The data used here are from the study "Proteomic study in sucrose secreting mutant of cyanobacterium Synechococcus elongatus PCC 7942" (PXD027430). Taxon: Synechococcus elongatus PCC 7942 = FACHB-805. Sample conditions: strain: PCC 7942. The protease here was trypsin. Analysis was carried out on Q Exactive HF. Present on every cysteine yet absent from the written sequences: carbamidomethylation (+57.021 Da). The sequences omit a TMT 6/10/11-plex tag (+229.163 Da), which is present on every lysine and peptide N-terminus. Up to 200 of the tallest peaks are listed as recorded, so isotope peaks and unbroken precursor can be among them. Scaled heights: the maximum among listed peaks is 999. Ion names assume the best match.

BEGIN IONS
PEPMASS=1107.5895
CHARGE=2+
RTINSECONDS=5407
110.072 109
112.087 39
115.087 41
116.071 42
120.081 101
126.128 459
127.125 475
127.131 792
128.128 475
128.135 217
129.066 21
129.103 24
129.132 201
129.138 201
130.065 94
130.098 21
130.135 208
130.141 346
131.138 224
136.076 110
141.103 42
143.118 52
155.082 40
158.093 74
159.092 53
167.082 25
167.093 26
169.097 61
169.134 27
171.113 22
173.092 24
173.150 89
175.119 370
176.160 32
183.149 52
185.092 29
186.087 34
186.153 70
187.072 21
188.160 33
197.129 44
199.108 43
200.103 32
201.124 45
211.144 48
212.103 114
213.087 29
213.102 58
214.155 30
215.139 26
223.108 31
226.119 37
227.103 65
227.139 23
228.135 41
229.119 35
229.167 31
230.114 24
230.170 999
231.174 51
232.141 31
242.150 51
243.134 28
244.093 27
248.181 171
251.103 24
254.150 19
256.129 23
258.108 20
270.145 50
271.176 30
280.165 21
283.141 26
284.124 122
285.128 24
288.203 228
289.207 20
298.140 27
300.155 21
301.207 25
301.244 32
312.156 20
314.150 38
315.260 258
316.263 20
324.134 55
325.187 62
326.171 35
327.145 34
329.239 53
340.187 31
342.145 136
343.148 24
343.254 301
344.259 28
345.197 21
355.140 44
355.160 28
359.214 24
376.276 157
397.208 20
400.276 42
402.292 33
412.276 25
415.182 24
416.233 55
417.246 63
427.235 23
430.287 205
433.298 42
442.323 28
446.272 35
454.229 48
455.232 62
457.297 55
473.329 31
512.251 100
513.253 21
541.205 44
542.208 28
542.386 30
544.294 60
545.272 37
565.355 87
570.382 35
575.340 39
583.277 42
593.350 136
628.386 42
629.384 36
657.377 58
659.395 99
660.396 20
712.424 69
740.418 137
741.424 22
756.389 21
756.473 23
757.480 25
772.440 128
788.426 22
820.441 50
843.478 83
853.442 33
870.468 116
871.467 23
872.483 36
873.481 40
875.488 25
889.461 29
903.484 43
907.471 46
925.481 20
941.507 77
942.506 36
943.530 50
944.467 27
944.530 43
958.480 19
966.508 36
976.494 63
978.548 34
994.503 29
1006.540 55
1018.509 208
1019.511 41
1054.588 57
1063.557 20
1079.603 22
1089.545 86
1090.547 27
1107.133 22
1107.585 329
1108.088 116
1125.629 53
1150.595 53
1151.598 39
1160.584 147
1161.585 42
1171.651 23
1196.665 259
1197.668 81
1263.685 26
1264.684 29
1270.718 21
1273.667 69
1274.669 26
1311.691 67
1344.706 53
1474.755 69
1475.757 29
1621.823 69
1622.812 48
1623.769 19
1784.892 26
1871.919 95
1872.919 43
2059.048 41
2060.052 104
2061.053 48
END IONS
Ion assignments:
- 110.072: imm(H)
- 112.087: imm(R-NH3)
- 120.081: imm(F)
- 126.128: tag reporter
- 127.125: tag reporter
- 127.131: tag reporter
- 128.128: tag reporter
- 128.135: tag reporter
- 129.132: tag reporter
- 129.138: tag reporter
- 130.135: tag reporter
- 130.141: tag reporter
- 131.138: tag reporter
- 158.093: y1-NH3+
- 175.119: y1+
- 230.170: whole tag
- 231.174: whole tag M+1
- 1018.509: y8+
- 1019.511: y8+ M+1
- 1196.665: b9+
- 1197.668: b9+ M+1
ID: NHFLAVVGEIEELMVER
Reliability: toss-up
Not ruled out: none
Precursor neutral mass: 2213.164 Da